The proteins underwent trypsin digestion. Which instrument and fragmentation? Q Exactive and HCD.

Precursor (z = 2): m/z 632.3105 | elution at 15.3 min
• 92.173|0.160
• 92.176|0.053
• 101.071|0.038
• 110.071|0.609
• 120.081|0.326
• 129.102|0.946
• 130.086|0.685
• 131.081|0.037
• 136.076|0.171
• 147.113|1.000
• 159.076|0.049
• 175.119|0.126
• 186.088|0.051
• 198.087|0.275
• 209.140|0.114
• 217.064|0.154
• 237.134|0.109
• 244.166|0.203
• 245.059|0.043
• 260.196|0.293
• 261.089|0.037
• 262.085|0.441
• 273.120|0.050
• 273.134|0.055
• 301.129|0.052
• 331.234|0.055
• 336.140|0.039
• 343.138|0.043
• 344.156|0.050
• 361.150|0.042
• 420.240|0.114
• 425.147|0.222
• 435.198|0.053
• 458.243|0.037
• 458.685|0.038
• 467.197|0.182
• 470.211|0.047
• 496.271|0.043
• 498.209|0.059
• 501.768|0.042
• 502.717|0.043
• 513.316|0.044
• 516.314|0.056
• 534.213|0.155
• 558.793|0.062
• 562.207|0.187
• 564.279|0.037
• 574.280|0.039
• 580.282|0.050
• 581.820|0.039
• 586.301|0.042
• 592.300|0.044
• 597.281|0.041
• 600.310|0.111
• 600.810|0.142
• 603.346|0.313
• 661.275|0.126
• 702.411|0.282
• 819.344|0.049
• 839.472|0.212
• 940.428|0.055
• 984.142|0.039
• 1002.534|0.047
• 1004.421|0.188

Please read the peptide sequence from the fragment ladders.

For precursor m/z 632.3105 and charge 2+: neutral mass 1262.606 Da.

y series read C-terminus first; origin at water plus a proton (19.018):
y1 147.113: +128.095 = K
y2 260.196: +113.083 = L/I
y3 331.234: +71.038 = A
y5 516.314: +185.080 = possibly A + N, or G + Q (order not shown)
y6 603.346: +87.032 = S
y7 702.411: +99.065 = V
y8 839.472: +137.061 = H
y9 1002.534: +163.062 = Y
Intact peptide (MH+) less the final y ion: 261.08 = possibly C(+57.02) + T, or M(+15.99) + N (order not shown)

b series read N-terminus first; origin at a proton (1.007):
b2 262.085: +261.078 = possibly C(+57.02) + T, or M(+15.99) + N (order not shown)
b3 425.147: +163.062 = Y
b4 562.207: +137.060 = H
b5 661.275: +99.068 = V
b7 819.344: +158.069 = possibly A + S, or G + T (order not shown)
b9 1004.421: +185.077 = possibly A + N, or G + Q (order not shown)
End of the b ladder to MH+ - H2O: 241.18 = possibly K + L/I (order not shown)

The complement of y 516.314 lies 71.04 from b 819.344: A
The complement of y 331.234 lies 114.04 from b 819.344: N

These steps get as far as <gap 261.078>YHVSANALK, leaving the gaps open. Mass does not tell L from I, so L stands for either.

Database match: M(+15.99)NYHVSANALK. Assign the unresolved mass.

- M(+15.99)N: calculated 261.078, observed 261.078
Whole peptide: calculated 1262.608 Da, measured 1262.606.

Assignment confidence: secure, 99%
Fragment annotation: 110.071 -> imm. H; 129.102 -> y1-H2O; 130.086 -> y1-NH3; 131.081 -> SA-CO internal; 136.076 -> imm. Y; 147.113 -> y1; 159.076 -> SA internal; 186.088 -> AN internal; 198.087 -> b2-CH4SO; 209.140 -> HV-CO internal; 237.134 -> HV internal; 245.059 -> b2-NH3; 260.196 -> y2; 262.085 -> b2; 273.120 -> SAN internal; 273.134 -> YH-CO internal; 301.129 -> YH internal; 331.234 -> y3; 344.156 -> SANA internal; 361.150 -> b3-CH4SO; 420.240 -> y8++; 425.147 -> b3; 458.685 -> b8-NH3++; 467.197 -> b8++; 498.209 -> b4-CH4SO; 501.768 -> y9++; 502.717 -> b9++; 516.314 -> y5; 534.213 -> a4; 558.793 -> y10++; 562.207 -> b4; 597.281 -> b5-CH4SO; 600.310 -> parent-CH4SO++; 600.810 -> parent-CH4SO++ M+1; 603.346 -> y6; 661.275 -> b5; 702.411 -> y7; 819.344 -> b7; 839.472 -> y8; 940.428 -> b9-CH4SO; 1002.534 -> y9; 1004.421 -> b9